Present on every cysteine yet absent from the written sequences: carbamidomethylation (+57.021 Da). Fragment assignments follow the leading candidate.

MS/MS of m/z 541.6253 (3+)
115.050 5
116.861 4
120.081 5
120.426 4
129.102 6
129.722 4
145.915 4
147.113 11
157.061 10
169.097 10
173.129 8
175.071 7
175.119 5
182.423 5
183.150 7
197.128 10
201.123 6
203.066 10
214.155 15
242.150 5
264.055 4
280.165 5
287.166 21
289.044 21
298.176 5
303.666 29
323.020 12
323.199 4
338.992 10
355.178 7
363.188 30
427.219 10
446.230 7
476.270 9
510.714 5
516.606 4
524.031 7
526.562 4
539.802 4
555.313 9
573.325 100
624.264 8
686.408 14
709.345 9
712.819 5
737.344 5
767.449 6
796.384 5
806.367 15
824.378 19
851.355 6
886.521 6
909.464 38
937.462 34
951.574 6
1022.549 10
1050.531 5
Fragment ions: no assignments
Possible identities: unassigned

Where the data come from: The sample derives from Mus musculus. Sample conditions: strain: N2a; material: cell lysate; treatment: PLA2G6 antibody pull-down; medium: DMEM with 10% fetal bovine serum; extract: co-immunoprecipitation, in-gel trypsin digest. enzyme=trypsin. The mass spectrometer used was Q Exactive, with HCD as the fragmentation method.